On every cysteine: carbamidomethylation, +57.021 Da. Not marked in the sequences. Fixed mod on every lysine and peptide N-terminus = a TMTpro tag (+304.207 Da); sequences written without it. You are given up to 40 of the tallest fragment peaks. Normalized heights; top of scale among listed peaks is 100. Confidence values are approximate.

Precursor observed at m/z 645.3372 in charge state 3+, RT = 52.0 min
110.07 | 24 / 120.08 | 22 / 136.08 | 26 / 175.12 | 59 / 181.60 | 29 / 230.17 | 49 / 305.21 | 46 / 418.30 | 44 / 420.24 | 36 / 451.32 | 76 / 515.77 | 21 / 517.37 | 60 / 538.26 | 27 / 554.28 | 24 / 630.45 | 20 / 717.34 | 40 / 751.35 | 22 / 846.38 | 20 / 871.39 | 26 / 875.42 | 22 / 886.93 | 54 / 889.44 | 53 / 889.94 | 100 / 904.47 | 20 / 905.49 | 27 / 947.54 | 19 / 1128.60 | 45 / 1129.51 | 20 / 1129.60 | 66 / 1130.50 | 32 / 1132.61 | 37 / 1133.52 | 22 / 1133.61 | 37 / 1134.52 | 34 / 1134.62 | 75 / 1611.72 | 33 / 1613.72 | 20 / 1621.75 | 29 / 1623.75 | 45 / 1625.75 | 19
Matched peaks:
  451.32 y1
  515.77 y6 2+
  420.24 b1
  904.47 b5
  305.21 intact tag
Putative peptide: DQLQDEGELEK, carrying a sodium ion in place of a proton (+21.982 Da) at an undetermined site
Confidence: less likely

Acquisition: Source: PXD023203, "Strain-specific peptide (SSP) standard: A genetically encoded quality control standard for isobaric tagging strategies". The analysed material came from Mus musculus. Sample details: material: liver; mixed channels: liver from 8 mouse strains (129S1/SvImJ, A/J, C57BL/6J, CAST/EiJ, NOD/ShiLtJ, NZO/HlLtJ, PWK/PhJ, WSB/EiJ). Digest: trypsin. The mass spectrometer used was Orbitrap Eclipse, with HCD as the fragmentation method.